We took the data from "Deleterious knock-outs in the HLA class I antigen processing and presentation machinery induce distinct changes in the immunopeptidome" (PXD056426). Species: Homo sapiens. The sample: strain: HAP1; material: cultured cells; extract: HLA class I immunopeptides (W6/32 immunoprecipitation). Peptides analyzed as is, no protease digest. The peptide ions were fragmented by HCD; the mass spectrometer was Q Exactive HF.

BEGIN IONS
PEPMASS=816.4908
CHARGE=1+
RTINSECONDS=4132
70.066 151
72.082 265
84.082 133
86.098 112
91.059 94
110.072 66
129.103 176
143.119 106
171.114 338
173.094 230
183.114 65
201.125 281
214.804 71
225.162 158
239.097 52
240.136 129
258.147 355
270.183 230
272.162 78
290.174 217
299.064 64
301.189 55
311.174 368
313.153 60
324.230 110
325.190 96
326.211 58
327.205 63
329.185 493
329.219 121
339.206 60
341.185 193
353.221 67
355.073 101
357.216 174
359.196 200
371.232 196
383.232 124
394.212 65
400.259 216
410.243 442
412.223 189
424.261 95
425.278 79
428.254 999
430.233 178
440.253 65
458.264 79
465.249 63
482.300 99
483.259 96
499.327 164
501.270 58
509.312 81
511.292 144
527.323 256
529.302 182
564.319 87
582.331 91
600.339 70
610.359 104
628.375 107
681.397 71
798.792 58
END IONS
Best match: AVVTGVTAV (favoured, 75%); or VGIASVTLG (outside chance, 20%)
Measured neutral mass: 815.484 Da
Annotation (top candidate): y3 = 290.17, b2 = 171.11, b3 = 270.18, b4 = 371.23, b5 = 428.25, b6 = 527.32, b7 = 628.38, y3-H2O = 272.16, y6-H2O = 529.30, b4-H2O = 353.22, b5-H2O = 410.24, b6-H2O = 509.31, b7-H2O = 610.36, b8-H2O = 681.40, a2 = 143.12, a5 = 400.26, a6 = 499.33, int. VTG-H2O = 240.14, int. VTG = 258.15, int. GVTA = 329.19, int. VVTG = 357.22, int. TGVT = 359.20, Imm-V = 72.08